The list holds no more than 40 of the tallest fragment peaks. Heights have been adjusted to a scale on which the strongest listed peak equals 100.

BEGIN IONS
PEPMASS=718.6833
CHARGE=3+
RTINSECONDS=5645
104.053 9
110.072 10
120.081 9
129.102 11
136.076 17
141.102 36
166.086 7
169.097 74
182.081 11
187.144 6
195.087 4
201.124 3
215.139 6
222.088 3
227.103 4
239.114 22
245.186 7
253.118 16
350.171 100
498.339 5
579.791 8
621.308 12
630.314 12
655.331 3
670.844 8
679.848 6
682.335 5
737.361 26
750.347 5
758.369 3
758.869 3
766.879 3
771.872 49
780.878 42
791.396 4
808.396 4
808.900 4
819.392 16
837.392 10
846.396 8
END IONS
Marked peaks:
182.081	y_1 +Y
253.118	y_2 +A
350.171	y_3 +P
239.114	b_2 +TH
682.335	b_6
819.392	b_7 +H
579.791	b_10++ +PEL
630.314	b_11++ +T
679.848	b_12++ +V
737.361	b_13++ +D
780.878	b_14++ +S
846.396	b_15++ +M
621.308	b_11-H2O++
670.844	b_12-H2O++
771.872	b_14-H2O++
837.392	b_15-H2O++
791.396	a_7
141.102	PA-CO internal
169.097	PA internal
187.144	LT-CO internal
195.087	HG internal
201.124	TV internal
215.139	LT internal
227.103	PE internal
655.331	PELTVD internal
104.053	imm. M
110.072	imm. H
136.076	imm. Y
Peptide: THGC(+57.02)ILHPELTVDSMIPAY
Match probability: 99%
Molecular formula: C95H148N24O29S2 | Monoisotopic mass: 2153.0285 Da | Intensity explained: 89% | Bonds covered: 12 of 18 | Species: Homo sapiens | Measured neutral mass: 2153.028 Da

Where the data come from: Species of origin: Homo sapiens. Experimental condition: material: prefrontal cortex, sarkosyl-insoluble filament extract; clinical group: FTLD-TDP type C; extract: sarkosyl-insoluble, chymotrypsin digest; fraction: 3. Protein cleavage by chymotrypsin. Acquisition: HCD on Q Exactive Plus.